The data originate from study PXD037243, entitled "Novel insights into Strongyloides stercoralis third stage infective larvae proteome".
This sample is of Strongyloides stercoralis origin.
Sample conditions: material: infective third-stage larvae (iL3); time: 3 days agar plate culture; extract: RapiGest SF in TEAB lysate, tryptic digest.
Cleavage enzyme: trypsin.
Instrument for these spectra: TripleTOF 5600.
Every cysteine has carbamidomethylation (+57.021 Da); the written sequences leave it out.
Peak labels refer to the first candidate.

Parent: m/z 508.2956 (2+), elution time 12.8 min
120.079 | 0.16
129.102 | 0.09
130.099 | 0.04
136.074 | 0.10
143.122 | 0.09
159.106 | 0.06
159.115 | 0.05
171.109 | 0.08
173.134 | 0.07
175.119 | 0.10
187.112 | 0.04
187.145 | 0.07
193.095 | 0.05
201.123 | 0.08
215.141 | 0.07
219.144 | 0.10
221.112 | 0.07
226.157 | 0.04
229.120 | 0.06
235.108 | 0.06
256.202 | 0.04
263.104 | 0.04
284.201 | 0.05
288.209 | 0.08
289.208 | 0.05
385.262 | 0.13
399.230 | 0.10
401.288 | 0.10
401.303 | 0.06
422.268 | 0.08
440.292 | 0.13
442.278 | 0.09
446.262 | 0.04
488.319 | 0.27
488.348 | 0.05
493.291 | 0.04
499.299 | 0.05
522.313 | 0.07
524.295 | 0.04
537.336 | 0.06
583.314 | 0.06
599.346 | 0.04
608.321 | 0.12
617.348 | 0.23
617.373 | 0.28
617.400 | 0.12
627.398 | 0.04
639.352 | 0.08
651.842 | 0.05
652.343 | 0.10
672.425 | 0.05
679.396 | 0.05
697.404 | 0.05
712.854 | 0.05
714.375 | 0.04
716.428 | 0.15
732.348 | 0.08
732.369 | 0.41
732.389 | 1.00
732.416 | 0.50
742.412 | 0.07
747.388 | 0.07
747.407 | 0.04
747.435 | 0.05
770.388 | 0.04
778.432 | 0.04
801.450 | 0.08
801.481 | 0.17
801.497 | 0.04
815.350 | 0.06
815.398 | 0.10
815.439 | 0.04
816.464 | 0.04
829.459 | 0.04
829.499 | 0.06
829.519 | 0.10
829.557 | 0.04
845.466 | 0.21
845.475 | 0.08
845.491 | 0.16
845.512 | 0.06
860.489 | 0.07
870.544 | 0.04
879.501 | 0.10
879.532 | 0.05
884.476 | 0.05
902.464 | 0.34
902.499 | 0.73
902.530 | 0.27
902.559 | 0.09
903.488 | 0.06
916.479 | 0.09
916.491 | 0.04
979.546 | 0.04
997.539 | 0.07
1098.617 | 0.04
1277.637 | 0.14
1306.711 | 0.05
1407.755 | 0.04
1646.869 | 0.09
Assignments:
* 175.12 = y1+
* 401.29 = y3+
* 488.32 = y4+
* 617.37 = y5+
* 732.39 = y6+
* 845.48 = y7+
* 902.50 = y8+
* 284.20 = b3+
* 399.23 = b4+
* 599.35 = y5-H2O+
* 714.38 = y6-H2O+
* 884.48 = y8-H2O+
* 256.20 = a3+
Top hit: LGIDESLIR
How sure: confident, 99%
PTMs: none
Precursor mass error: +5.6 ppm
Share of listed intensity explained: 27%
Bond coverage: 7 of 8
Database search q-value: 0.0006